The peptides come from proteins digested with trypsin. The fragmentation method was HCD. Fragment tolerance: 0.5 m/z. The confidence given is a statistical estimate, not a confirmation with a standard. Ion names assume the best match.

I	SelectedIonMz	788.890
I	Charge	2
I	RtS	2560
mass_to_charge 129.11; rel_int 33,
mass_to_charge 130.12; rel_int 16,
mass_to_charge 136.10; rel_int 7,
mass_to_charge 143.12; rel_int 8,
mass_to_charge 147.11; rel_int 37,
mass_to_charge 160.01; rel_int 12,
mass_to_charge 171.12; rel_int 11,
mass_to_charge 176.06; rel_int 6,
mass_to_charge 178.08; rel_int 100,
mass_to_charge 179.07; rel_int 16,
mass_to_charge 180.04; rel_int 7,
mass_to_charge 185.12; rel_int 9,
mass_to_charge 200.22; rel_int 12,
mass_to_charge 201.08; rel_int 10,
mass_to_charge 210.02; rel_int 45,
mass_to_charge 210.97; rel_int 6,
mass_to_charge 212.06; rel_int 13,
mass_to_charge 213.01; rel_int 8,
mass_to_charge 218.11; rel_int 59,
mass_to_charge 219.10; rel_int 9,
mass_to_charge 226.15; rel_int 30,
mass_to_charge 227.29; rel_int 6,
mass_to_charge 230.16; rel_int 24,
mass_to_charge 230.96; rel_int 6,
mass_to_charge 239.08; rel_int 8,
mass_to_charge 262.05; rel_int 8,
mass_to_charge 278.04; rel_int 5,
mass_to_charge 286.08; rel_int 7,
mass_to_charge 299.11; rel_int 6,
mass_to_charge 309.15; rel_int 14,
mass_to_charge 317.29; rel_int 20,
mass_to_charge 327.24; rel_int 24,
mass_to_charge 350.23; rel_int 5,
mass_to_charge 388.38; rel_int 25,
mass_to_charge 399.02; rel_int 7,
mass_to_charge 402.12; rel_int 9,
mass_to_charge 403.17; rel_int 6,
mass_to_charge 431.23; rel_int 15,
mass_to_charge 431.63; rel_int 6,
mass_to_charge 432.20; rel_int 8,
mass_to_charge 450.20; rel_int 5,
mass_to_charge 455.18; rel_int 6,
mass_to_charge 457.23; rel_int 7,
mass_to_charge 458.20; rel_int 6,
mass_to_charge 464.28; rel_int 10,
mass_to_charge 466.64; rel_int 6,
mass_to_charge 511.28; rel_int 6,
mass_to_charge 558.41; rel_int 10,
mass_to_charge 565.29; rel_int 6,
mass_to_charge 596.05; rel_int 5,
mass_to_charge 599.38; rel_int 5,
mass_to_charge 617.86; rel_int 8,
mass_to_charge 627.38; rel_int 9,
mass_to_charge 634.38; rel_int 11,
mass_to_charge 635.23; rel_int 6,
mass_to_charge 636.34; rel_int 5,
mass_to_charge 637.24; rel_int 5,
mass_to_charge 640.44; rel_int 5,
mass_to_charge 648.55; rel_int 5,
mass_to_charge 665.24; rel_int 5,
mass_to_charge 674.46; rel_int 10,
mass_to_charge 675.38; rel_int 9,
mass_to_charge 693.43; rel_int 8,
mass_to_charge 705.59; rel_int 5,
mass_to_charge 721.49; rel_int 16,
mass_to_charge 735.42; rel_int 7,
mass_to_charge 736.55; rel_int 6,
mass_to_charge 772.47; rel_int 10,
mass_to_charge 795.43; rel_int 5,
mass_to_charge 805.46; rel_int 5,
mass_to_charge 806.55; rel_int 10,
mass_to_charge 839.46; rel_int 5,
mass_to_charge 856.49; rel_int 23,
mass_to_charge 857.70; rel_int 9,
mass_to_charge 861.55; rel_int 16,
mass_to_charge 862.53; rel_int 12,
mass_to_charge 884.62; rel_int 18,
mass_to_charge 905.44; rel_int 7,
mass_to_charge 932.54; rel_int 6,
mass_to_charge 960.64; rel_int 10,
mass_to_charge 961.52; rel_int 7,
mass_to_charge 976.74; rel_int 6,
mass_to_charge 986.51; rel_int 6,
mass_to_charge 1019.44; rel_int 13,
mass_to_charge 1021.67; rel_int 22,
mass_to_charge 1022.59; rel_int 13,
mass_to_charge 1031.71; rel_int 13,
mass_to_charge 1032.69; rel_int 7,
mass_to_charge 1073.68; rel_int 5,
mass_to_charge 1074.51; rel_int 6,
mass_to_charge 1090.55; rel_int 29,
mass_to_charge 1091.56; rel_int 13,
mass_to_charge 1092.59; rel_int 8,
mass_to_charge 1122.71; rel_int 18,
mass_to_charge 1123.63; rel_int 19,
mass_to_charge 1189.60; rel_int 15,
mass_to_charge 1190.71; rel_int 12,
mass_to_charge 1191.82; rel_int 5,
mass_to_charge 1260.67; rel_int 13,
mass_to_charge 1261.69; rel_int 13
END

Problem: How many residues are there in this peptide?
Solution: The peptide has 14 residues.

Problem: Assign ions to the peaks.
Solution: 147.11 -> y1; 218.11 -> y2; 317.29 -> y3; 388.38 -> y4; 558.41 -> y6; 721.49 -> y7; 884.62 -> y8; 1021.67 -> y9; 1122.71 -> y10; 674.46 -> y12++; 230.16 -> b2; 327.24 -> b3; 455.18 -> b4; 693.43 -> b6; 856.49 -> b7; 1019.44 -> b8; 1090.55 -> b9; 1189.60 -> b10; 1260.67 -> b11; 129.11 -> y1-H2O; 200.22 -> y2-H2O; 212.06 -> b2-H2O; 309.15 -> b3-H2O; 839.46 -> b7-NH3; 136.10 -> imm Y; 1022.59 -> y9 iso1; 1091.56 -> b9 iso1; 1190.71 -> b10 iso1

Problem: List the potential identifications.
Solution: DNPQTHYYAVAVAK
Conf.: 99%